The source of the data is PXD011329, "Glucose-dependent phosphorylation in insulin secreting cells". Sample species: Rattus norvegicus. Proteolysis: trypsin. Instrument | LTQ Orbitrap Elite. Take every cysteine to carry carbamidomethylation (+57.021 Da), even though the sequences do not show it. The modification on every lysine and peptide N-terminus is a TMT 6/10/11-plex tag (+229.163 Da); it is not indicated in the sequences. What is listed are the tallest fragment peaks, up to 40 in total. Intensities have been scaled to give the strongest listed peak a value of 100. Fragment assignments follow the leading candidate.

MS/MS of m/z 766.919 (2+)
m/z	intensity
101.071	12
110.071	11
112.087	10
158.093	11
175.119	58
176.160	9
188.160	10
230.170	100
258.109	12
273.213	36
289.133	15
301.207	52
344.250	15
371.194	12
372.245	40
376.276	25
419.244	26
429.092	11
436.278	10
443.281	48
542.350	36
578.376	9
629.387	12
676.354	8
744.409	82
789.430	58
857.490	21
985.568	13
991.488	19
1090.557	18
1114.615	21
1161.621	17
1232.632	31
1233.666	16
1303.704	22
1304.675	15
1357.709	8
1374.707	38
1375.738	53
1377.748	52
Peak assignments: 175.119 [y1 +R] | 419.244 [y3 +LM] | 789.430 [y6 +IQE] | 991.488 [y8 +SD] | 1090.557 [y9 +V] | 1232.632 [y11 +AA] | 301.207 [b1 +A] | 372.245 [b2 +A] | 443.281 [b3 +A] | 542.350 [b4 +V] | 629.387 [b5 +S] | 744.409 [b6 +D] | 857.490 [b7 +I] | 158.093 [y1-NH3] | 289.133 [y2-NH3] | 273.213 [a1] | 344.250 [a2] | 258.109 [internal-QE] | 371.194 [internal-IQE] | 101.071 [imm. Q] | 112.087 [imm. R-NH3] | 230.170 [intact tag]
Call: AAAVSDIQELMR [0.99]
Modifications: only the fixed ones
Chemical formula: C62[13C]4H114N17[15N]O21S
Source protein: 26S proteasome non-ATPase regulatory subunit 9 (Psmd9, Q9WTV5)
Protein positions: 17-28
Taxon: Rattus norvegicus